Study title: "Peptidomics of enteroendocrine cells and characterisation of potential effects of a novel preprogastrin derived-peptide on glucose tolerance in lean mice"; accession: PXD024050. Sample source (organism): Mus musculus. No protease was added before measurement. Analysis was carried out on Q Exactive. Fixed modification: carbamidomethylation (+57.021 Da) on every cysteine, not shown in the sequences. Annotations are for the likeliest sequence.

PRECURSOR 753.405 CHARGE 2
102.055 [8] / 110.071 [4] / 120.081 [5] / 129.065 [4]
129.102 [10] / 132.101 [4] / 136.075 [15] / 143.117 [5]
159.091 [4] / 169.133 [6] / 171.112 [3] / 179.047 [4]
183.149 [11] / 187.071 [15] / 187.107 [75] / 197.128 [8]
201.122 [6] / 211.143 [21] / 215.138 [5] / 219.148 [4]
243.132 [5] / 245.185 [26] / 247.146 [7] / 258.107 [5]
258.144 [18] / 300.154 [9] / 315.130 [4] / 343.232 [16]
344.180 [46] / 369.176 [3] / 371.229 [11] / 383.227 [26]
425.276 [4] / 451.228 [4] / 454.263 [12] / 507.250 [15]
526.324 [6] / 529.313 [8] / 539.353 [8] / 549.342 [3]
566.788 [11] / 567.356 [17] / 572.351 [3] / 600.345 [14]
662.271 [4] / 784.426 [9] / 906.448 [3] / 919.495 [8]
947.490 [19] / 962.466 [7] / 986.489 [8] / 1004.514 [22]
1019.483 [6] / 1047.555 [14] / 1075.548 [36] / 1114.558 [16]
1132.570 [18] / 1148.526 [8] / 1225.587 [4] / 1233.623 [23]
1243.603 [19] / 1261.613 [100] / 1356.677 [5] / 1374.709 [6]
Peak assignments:
y1 +L 132.10
y2 +L 245.19
y9 906.45
b2 +LG 171.11
b6 600.35
b8 +PS 784.43
b9 +Y 947.49
b10 +G 1004.51
b11 +A 1075.55
b12 +G 1132.57
b12 2+ 566.79
b13 +E 1261.61
b12-H2O 1114.56
b13-H2O 1243.60
b14-H2O 1356.68
a2 143.12
a6 572.35
a9 919.50
a11 1047.56
a13 1233.62
internal GA 129.07
internal GE 187.07
internal EL-CO 215.14
internal EL 243.13
internal AGE 258.11
internal GEL 300.15
internal GAGE 315.13
imm E 102.06
imm Y 136.08
Peptide: LGTTRAPSYGAGELL [confident]
Modified residues: none; Elemental formula: C66H108N18O22; Explained intensity: 51%; Backbone bonds with an ion: 9 of 14; Source protein: Desmin (Des, P31001); Precursor neutral mass: 1504.795 Da; Stretches of unproven order: L1-G2, T3-A6, P7-S8